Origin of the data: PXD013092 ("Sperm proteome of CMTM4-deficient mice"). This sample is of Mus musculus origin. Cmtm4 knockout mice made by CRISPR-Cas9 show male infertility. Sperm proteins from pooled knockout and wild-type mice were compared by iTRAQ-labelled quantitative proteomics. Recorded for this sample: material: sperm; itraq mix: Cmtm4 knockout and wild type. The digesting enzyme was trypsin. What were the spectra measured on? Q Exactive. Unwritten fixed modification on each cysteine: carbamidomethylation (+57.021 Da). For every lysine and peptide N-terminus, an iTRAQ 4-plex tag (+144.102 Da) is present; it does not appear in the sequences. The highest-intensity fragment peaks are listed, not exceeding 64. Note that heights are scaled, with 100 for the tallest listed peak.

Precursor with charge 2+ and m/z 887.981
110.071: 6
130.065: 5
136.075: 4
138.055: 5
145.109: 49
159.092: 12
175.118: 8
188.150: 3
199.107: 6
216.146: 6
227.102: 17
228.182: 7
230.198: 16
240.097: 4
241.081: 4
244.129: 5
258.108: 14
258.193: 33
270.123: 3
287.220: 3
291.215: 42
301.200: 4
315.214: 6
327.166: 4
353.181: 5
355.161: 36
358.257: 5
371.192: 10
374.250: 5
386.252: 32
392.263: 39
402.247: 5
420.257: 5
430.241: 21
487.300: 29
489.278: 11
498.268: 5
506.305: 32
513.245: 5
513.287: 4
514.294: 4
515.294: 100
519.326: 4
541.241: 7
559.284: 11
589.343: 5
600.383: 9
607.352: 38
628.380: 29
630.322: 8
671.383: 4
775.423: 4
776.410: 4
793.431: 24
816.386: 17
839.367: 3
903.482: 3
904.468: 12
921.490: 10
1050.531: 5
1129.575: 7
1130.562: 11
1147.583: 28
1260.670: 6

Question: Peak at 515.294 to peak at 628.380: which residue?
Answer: The gap equals 113.086 and corresponds to leucine or isoleucine (L/I), which has a residue mass of 113.084.

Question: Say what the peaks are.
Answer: y1 +K 291.22 | y2 +T 392.26 | y3 +N 506.31 | y4 +T 607.35 | y5 +W 793.43 | y6 +Q 921.49 | y7 +E 1050.53 | y8 +P 1147.58 | y9 +L 1260.67 | b1 +L 258.19 | b2 +Q 386.25 | b3 +E 515.29 | b4 +L 628.38 | y2-H2O 374.25 | y3-NH3 489.28 | y4-H2O 589.34 | y5-H2O 775.42 | y5-NH3 776.41 | y6-H2O 903.48 | y6-NH3 904.47 | y8-H2O 1129.58 | y8-NH3 1130.56 | b3-NH3 498.27 | a1 230.20 | a2 358.26 | a3 487.30 | a4 600.38 | int(PE-CO) 199.11 | int(PE) 227.10 | int(QE-H2O) 240.10 | int(QE) 258.11 | int(QEL-H2O) 353.18 | int(PEQ) 355.16 | int(QEL) 371.19 | int(PEQW) 541.24 | imm(W) 159.09 | tag ion 145.11

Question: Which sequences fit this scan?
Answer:
  LQELPEQWTNTK (prob. 99%)